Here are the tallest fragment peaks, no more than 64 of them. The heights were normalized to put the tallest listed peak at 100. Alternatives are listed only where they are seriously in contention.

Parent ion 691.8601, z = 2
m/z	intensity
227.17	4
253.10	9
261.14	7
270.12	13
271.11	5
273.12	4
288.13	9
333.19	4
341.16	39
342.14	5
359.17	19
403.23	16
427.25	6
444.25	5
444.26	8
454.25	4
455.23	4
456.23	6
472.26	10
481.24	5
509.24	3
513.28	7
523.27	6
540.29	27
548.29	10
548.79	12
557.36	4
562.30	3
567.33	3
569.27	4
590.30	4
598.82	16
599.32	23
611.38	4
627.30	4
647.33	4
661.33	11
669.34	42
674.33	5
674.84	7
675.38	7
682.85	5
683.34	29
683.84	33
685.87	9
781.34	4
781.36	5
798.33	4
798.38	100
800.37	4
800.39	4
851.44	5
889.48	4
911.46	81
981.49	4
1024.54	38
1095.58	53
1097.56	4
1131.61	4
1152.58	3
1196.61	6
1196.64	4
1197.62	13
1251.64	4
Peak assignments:
403.23  y3 +IDR
540.29  y4 +H
669.34  y5 +E
798.38  y6 +E
911.46  y7 +L
456.23  y7(2+)
1024.54  y8 +L
1095.58  y9 +A
548.29  y9(2+)
1196.64  y10 +T
598.82  y10(2+)
288.13  b2 +WT
359.17  b3 +A
472.26  b4 +L
273.12  y2-NH3
523.27  y4-NH3
781.34  y6-NH3
590.30  y10-NH3(2+)
270.12  b2-H2O
341.16  b3-H2O
454.25  b4-H2O
567.33  b5-H2O
444.26  a4
682.85  prec-H2O(2+)
683.34  prec-NH3(2+)
227.17  int. LL
509.24  int. LEEH
548.79  y9(2+) isotope
599.32  y10(2+) isotope
683.84  prec-NH3(2+) isotope
Hits:
1. WTALLEEHIDR - almost certain
Chemical formula: C62H95N17O19 | Monoisotopic mass: 1381.6990 Da | Matched intensity: 77% | Backbone bonds with an ion: 8 of 10 | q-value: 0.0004 | Neutral mass: 1381.706 Da | Order taken from the database: I9-R11

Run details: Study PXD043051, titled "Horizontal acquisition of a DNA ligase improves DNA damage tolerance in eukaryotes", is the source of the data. organism=Adineta vaga. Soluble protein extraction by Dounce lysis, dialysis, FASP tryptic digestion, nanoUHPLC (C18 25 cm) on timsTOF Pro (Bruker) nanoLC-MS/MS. Conditions of this sample: material: whole animal soluble protein extract. Digestion: trypsin. Spectrometer: timsTOF Pro.